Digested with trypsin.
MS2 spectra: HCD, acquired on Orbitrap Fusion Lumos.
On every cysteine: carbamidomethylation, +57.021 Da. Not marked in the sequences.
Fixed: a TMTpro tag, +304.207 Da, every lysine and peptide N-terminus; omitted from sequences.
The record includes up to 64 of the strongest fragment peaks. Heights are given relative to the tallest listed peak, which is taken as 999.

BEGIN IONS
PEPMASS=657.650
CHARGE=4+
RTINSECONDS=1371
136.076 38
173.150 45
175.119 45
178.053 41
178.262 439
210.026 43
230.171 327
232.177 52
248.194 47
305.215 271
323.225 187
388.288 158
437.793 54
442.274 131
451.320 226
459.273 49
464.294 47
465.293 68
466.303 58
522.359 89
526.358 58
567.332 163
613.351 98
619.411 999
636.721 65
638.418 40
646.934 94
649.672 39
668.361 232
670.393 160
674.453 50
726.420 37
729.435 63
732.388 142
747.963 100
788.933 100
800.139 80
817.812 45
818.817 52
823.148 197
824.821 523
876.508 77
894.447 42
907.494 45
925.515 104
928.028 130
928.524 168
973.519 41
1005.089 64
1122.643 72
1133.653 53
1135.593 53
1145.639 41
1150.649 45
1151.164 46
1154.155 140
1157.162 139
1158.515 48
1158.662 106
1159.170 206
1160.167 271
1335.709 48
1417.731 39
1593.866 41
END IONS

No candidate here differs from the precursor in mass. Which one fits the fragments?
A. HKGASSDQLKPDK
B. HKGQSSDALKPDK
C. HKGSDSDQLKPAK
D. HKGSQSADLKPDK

C, that is, HKGSDSDQLKPAK.

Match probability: 0.99
Annotated peaks:
y3: 619.41
intact tag: 305.22
b7 2+: 668.36
y1: 451.32
b5 2+: 567.33
b10 3+: 670.39
b8 2+: 732.39
b1: 442.27
b9 2+: 788.93
y8 2+: 747.96
y6 2+: 646.93
y2: 522.36
b10 2+: 1005.09
y12 3+: 729.44
b3 2+: 466.30
y4 2+: 526.36
b2 2+: 437.79
b5: 1133.65
QLK internal: 674.45
b7: 1335.71
y6-NH3 2+: 638.42
b12 3+: 726.42